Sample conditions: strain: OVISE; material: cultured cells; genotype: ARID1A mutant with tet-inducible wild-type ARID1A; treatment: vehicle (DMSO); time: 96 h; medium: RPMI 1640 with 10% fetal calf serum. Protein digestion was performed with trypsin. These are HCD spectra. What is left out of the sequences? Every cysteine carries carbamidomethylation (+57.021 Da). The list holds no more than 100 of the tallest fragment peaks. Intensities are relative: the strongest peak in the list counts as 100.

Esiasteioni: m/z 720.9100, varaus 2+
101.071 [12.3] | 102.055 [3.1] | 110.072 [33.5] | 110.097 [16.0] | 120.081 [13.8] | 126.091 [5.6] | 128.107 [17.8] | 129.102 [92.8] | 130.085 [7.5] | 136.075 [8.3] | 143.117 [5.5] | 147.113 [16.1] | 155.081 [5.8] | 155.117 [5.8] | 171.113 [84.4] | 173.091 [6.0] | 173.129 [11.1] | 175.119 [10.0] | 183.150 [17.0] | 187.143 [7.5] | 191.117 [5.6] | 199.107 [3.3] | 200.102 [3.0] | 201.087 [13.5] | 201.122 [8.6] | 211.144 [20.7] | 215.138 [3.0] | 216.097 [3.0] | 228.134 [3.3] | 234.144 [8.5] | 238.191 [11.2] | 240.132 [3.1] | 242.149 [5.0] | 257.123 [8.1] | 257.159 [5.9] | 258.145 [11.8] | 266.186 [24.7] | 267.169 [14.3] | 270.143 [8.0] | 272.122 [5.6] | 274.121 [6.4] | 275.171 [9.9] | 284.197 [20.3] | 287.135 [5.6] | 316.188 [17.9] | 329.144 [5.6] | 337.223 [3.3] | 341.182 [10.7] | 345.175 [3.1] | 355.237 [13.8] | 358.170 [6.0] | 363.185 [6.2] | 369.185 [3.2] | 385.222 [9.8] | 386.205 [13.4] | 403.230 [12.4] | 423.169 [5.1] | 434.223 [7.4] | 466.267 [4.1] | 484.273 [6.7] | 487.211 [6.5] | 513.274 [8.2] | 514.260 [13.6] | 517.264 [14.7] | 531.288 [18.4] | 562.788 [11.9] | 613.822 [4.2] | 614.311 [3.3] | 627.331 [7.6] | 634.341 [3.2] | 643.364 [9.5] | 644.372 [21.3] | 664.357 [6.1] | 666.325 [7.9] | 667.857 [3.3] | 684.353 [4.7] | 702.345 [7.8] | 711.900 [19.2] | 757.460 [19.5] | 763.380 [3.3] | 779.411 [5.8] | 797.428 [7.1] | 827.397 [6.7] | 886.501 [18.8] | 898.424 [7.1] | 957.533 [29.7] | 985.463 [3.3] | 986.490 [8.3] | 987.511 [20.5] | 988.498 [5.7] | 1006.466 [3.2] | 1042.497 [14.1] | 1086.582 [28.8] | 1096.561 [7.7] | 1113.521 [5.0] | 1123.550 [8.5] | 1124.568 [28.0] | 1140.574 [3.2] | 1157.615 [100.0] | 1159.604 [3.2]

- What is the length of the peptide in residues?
  12 amino acid residues.

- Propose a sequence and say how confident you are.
  [Acetyl]-LKAEAELLQQQK
Estimated confidence: 99%
Alternatives: none in contention

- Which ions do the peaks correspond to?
  101.07 [imm. Q], 102.06 [imm. E], 128.11 [a1], 129.10 [y1-18], 130.09 [y1-17], 147.11 [y1], 257.16 [y2-18], 258.15 [y2-17], 266.19 [b2-18], 267.17 [b2-17], 272.12 [internal-AEA], 275.17 [y2], 284.20 [b2], 337.22 [b3-18], 355.24 [b3], 385.22 [y3-18], 386.21 [y3-17], 403.23 [y3], 466.27 [b4-18], 484.27 [b4], 513.27 [y4-18], 514.26 [y4-17], 531.29 [y4], 643.36 [y11^2], 644.37 [y5], 684.35 [b6], 711.90 [precursor-18^2], 757.46 [y6], 797.43 [b7], 886.50 [y7], 957.53 [y8], 1086.58 [y9], 1140.57 [y10-17], 1157.62 [y10]

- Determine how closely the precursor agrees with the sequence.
  The calculated m/z equals 720.9065; accordingly, the error equals +4.9 ppm.

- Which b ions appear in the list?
  b2, b3, b4, b6 and b7.